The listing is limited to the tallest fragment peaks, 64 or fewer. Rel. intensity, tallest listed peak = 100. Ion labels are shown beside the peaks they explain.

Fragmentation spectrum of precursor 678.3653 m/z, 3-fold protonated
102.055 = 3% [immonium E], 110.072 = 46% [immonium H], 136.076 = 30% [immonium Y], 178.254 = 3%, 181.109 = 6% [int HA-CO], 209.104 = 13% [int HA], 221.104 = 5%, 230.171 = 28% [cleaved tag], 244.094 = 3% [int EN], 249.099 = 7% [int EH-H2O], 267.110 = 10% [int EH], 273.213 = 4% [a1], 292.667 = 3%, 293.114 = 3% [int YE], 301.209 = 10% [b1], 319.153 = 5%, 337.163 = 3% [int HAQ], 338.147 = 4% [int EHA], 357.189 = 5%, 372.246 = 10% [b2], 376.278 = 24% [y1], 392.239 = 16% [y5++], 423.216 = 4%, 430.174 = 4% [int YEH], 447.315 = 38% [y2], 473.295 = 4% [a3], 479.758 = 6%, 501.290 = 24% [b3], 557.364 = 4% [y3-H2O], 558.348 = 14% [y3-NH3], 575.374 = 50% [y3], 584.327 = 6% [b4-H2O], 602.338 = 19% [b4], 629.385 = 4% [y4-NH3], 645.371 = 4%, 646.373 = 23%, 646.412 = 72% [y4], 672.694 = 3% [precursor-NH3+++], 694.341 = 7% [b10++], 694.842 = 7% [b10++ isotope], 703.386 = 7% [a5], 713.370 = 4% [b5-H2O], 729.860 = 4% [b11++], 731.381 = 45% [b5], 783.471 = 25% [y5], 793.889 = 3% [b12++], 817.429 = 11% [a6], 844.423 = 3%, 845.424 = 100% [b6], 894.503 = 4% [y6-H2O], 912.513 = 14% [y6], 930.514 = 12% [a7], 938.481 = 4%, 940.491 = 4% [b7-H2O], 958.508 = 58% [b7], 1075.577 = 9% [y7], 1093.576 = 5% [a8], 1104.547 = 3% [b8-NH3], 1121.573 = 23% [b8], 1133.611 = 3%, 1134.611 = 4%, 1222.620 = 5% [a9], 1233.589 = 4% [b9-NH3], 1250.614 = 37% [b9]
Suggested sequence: [+229.1629]-AAETENLYEHAQAK[+229.1629]
Confidence: 0.99
PTMs: a TMT 6/10/11-plex tag on the N-terminus and a TMT 6/10/11-plex tag on K14 | Formula: C83[13C]8H143N21[15N]2O29 | Error: +5.4 ppm | Explained intensity: 92% | Bonds covered: 13 of 13 | Measured neutral mass: 2032.074 Da | Termini: one end was not made by the enzyme

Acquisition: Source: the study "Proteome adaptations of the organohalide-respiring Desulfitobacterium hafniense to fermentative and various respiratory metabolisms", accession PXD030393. The specimen is from Desulfitobacterium hafniense DCB-2. Proteins were cut into peptides with trypsin. The fragmentation method was HCD, and the measurements were made on Orbitrap Fusion Lumos.